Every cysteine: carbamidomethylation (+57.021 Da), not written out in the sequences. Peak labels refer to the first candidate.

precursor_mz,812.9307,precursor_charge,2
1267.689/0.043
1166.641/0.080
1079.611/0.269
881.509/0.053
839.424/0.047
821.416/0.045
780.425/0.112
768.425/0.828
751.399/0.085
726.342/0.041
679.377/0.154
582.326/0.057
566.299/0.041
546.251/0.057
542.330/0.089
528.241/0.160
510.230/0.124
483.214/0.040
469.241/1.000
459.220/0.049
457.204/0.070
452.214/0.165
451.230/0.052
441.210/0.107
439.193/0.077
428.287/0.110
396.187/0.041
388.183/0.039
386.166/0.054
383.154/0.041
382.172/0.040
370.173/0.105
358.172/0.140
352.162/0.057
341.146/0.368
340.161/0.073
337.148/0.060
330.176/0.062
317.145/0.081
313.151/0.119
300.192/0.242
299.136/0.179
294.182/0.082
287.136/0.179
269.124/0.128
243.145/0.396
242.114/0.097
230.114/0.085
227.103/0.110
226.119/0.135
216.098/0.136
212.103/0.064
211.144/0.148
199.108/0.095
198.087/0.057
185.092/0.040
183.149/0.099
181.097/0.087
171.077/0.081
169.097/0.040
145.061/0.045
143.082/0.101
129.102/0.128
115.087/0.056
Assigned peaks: {"y3": 300.19, "y4": 428.29, "y5": 542.33, "y7": 768.43, "y8": 881.51, "y10": 1079.61, "y11": 1166.64, "y12": 1267.69, "b2": 143.08, "b3": 230.11, "b4": 287.14, "b5": 358.17, "b6": 459.22, "b7": 546.25, "y7-NH3": 751.40, "b3-H2O": 212.10, "b4-H2O": 269.12, "b5-H2O": 340.16, "b6-H2O": 441.21, "b7-H2O": 528.24, "b9-H2O": 726.34, "b10-H2O": 839.42, "a2": 115.09, "a5": 330.18, "ASG-H2O internal": 198.09, "ASG internal": 216.10, "SGAT internal": 317.15, "PEN internal": 341.15, "PENK internal": 469.24, "PENKPL internal": 679.38}
Leading candidate: AASGATSPTIPENKPLA
Estimated confidence: almost certain, 99%
Modified residues: none | Precursor mass error: +0.0 ppm | Bonds covered: 11 of 16 | Source protein: SFRICE_000077 (LOC118278468, A0A2H1X2V1) | Species: Spodoptera frugiperda | Order not shown by the fragments: P8-T9, P11-E12, P15-A17

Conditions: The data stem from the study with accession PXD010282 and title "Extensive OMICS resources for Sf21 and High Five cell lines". The study covers Spodoptera frugiperda and Trichoplusia ni. Sample details: strain: Sf21; material: cells; extract: tryptic peptides, high pH reversed-phase prefractionated; method: MaxQuant Andromeda peak list, HCD FTMS. The sample was digested using trypsin. Peaks come from MaxQuant's processed lists, in which most multiply charged fragments are given as 1+.